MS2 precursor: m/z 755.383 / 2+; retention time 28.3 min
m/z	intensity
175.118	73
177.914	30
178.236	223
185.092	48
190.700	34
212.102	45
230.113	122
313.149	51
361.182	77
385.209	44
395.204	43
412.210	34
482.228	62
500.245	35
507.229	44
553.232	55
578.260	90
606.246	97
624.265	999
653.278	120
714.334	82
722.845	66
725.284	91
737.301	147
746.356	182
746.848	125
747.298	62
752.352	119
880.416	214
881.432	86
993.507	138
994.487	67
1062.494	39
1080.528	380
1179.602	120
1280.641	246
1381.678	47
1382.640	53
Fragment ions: 175.118 y1, 361.182 y3, 653.278 y5, 752.352 y6, 880.416 y7, 993.507 y8, 1080.528 y9, 1179.602 y10, 1280.641 y11, 1381.678 y12, 230.113 b2, 212.102 b2-H2O, 313.149 b3-H2O
Proposed sequence: QTTVSIQVYEGER 0.99
Calculated monoisotopic mass: 1508.7471 Da
Neutral mass: 1508.751 Da
Residues the ladder does not order: Y9-E10, G11-E12

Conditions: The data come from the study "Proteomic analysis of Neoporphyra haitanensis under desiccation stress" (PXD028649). Sample species: Pyropia haitanensis. Sample conditions: material: thalli; treatment: hydrated (control). The proteins underwent trypsin digestion. Precursors were fragmented using HCD; instrument: Orbitrap Fusion Lumos.